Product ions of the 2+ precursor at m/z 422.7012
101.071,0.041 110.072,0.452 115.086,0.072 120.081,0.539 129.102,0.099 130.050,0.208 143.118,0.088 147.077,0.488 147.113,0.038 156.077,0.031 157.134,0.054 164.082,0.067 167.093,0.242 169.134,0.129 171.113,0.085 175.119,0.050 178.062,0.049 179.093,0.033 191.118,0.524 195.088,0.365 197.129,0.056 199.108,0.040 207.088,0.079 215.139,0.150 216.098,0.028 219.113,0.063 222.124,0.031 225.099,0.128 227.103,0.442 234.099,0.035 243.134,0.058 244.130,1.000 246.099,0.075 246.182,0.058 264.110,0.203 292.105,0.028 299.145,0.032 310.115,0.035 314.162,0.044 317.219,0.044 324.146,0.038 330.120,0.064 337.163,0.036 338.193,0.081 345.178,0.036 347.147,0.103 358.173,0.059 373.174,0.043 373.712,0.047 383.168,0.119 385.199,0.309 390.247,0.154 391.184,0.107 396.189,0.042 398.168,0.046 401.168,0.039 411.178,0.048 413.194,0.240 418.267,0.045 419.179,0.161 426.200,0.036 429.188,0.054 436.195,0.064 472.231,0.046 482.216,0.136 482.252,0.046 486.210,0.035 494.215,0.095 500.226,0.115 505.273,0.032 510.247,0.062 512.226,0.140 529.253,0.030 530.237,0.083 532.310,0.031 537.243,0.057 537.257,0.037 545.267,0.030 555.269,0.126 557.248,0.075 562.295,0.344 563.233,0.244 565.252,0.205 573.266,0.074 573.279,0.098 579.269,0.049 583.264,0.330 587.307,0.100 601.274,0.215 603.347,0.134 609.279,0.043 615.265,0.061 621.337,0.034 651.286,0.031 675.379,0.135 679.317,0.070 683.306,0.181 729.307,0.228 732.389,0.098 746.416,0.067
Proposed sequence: AFGHSTPQ, probability 99%
Modifications: none; Intensity explained: 45%; Cleavages seen: 5 of 7
Identified fragments: {"101.071": "imm Q", "110.072": "imm H", "120.081": "imm F", "130.050": "y(1)-NH3", "147.077": "y(1)", "191.118": "a(2)", "219.113": "b(2)", "227.103": "y(2)-NH3", "244.130": "y(2)", "345.178": "y(3)", "383.168": "GHST internal", "385.199": "a(4)", "413.194": "b(4)", "429.188": "FGHS internal", "472.231": "a(5)", "482.216": "b(5)-H2O", "500.226": "b(5)", "573.279": "a(6)", "583.264": "b(6)-H2O", "601.274": "b(6)"}

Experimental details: Taxonomy: Caenorhabditis elegans. The sample: strain: syp-4::ha(ie29); gfp::cosa-1(meIs8); genotype: HA-tagged SYP-4, GFP-tagged COSA-1; material: meiotic nuclei from germline; time: young adult (48 hours after L1); medium: peptone-enriched nematode growth medium with E. coli OP50; treatment: bait: anti-HA antibody (SYP-4::HA); extract: anti-HA immunoprecipitation, in-gel digestion. For digestion, chymotrypsin was used.